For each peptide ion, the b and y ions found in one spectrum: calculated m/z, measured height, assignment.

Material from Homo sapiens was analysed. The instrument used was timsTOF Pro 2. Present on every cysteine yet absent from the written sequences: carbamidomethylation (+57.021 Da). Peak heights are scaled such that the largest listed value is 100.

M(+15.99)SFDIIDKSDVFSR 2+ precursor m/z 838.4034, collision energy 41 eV
508.288 100 y4
623.315 77 y5
710.347 32 y6
838.442 78 y7
953.469 42 y8

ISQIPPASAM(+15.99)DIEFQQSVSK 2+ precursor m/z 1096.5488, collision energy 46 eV
329.182 75 b3
420.245 67 y4
442.266 65 b4
539.319 79 b5
707.409 100 b7
794.441 37 b8
1127.540 18 b11

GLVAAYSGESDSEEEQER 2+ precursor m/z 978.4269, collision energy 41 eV
270.181 50 b3
341.218 74 b4
412.255 100 b5
432.220 40 y3
561.263 59 y4
575.319 34 b6
662.351 46 b7
690.305 51 y5
819.348 68 y6
848.415 34 b9
906.380 35 y7
935.447 30 b10
1021.407 31 y8
1108.439 78 y9
1237.481 60 y10
1294.503 51 y11
1381.535 52 y12
1395.591 60 b14
1544.598 11 y13

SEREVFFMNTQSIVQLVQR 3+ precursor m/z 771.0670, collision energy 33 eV
402.246 64 y3
502.226 30 b4
515.330 31 y4
601.294 47 b5
621.285 49 b10 2+
643.389 5 y5
742.457 100 y6
748.362 50 b6
942.573 49 y8
1026.471 31 b8
1070.632 76 y9

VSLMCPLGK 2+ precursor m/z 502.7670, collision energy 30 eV
300.192 29 b3
317.218 17 y3
414.271 100 y4
431.232 31 b4
574.302 45 y5
705.342 76 y6
818.426 22 y7
858.421 28 b8
905.458 33 y8

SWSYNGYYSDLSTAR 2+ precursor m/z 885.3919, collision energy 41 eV
274.119 45 b2
347.204 83 y3
361.151 92 b3
434.236 73 y4
524.214 36 b4
547.320 66 y5
638.257 63 b5
662.347 42 y6
695.278 30 b6
749.379 100 y7
858.342 59 b7
912.442 67 y8
1075.505 62 y9
1132.527 41 y10
1246.570 61 y11
1409.633 40 y12

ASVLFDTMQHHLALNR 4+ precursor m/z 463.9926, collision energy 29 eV
473.283 61 y4
586.367 80 y5
610.819 40 y10 2+
668.333 86 y11 2+
723.426 47 y6
741.867 100 y12 2+
798.409 48 y13 2+
860.485 37 y7
1119.584 46 y9

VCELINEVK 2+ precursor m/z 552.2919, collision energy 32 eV
246.181 51 y2
260.106 47 b2
389.149 50 b3
489.267 45 y4
502.233 45 b4
602.351 100 y5
615.317 26 b5
715.435 58 y6
729.360 33 b6
844.477 74 y7
1004.508 86 y8

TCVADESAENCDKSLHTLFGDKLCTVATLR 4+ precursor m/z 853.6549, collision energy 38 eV
262.086 100 b2
361.154 55 b3
410.721 19 y7 2+
559.356 82 y5
660.404 80 y6
763.293 99 b7
797.935 51 y14 2+
820.435 55 y7
963.372 52 b9
966.522 62 y17 2+
1030.570 36 y18 2+

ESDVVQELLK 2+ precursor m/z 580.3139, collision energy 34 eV
260.197 61 y2
332.109 45 b3
431.177 54 b4
502.324 40 y4
630.382 100 y5
729.451 77 y6
787.347 35 b7
828.519 37 y7
943.546 40 y8